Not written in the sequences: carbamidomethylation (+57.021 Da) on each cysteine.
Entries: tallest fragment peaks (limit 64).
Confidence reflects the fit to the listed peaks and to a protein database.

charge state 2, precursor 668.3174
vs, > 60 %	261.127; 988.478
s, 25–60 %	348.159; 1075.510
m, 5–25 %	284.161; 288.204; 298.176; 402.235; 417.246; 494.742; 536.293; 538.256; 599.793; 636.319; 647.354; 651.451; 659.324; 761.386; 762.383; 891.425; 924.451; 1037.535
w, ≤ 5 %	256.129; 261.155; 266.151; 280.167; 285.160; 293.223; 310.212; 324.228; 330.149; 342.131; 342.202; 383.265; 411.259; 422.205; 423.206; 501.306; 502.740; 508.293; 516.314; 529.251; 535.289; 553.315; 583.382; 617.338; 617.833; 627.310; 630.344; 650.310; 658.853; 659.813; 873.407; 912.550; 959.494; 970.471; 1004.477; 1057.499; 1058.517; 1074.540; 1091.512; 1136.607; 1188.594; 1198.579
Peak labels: y2 +LR at 288.204, y3 +E at 417.246, y4 +V at 516.314, y5 +M at 647.354, y6 +D at 762.383, y7 +E at 891.425, y8 +P at 988.478, y8 2+ at 494.742, y9 +S at 1075.510, y9 2+ at 538.256, y10 +L at 1188.594, b2 +M[Oxidation]L at 261.127, b3 +S at 348.159, y7-H2O at 873.407, y8-H2O at 970.471, y9-H2O at 1057.499, y9-H2O 2+ at 529.251, b3-CH4SO at 284.161, b3-H2O at 330.149, prec-CH4SO 2+ at 636.319, internal PED at 342.131, internal VEL at 342.202
First choice: M[Oxidation]LSPEDMVELR [99%]
Modified residues: oxidation on M1
Formula: C55H94N14O20S2
Monoisotopic mass: 1334.6210 Da
Precursor error: -0.6 ppm
Intensity explained: 70%
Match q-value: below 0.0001
Organism: Myxococcus xanthus
Observed mass: 1334.620 Da
Probable co-eluting peptide: TPVIYMEVPGTK, 2+, precursor 667.85. Ions: b3 at 298.176, y4 at 402.235, b4 at 411.259, y5 at 501.306, y6 at 630.344, y7 at 761.386, y8 at 924.451, y9 at 1037.535, y10 at 1136.607

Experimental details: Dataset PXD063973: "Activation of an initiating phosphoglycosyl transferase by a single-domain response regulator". This sample is of Myxococcus xanthus DK 1622 origin. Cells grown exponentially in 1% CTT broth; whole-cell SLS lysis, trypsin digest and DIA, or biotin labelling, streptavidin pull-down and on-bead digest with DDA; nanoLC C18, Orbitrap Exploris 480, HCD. Experimental condition: strain: DK1622 background; material: cells. Proteins were digested with trypsin. Fragmentation: HCD; instrument: Orbitrap Exploris 480.